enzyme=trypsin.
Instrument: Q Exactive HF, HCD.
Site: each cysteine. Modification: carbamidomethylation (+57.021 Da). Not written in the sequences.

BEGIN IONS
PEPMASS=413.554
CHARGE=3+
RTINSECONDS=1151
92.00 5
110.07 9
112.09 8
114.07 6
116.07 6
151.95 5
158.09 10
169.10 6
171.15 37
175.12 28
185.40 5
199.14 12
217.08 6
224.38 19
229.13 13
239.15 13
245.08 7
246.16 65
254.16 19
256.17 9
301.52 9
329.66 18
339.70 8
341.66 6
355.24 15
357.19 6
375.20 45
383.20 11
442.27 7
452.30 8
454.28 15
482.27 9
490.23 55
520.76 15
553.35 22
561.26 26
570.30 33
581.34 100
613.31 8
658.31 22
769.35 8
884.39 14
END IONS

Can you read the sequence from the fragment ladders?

The 3+ precursor ion, m/z 413.554, has neutral mass 1237.640 Da.

y-ion series, C-terminus onward, starting at 19.018 (water plus a proton):
y1 175.12: +156.10 = R
y2 246.16: +71.04 = A
y3 375.20: +129.04 = E
y4 490.23: +115.03 = D
y5 561.26: +71.03 = A
y6 658.31: +97.05 = P
Difference between MH+ and the last y ion: 580.34 = a gap, left open

For the b series, read from the N-terminus and start from a proton (1.007):
b2 199.14: +198.13 = maybe V + V
b3 355.24: +156.10 = R
b4 452.30: +97.06 = P
b5 581.34: +129.04 = E

Putting the steps together: [gap 198.13]RPEPADEAR. This is not a full sequence.

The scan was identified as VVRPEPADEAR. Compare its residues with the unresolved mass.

- VV: calculated 198.137, observed 198.13
Calculated mass 1237.641 Da; observed 1237.640 Da.

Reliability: 0.99
Peak assignments:
imm(R-NH3) 112.09
y1-NH3 158.09
PA internal 169.10
a2 171.15
y1 175.12
b2 199.14
DE-CO internal 217.08
y2-NH3 229.13
DE internal 245.08
y2 246.16
RP internal 254.16
VR internal 256.17
y6++ 329.66
b6++ 339.70
b3 355.24
y3-H2O 357.19
y3 375.20
RPE internal 383.20
b4 452.30
VRPE internal 482.27
y4 490.23
y9++ 520.76
a5 553.35
y5 561.26
y10++ 570.30
b5 581.34
y6 658.31
y7-H2O 769.35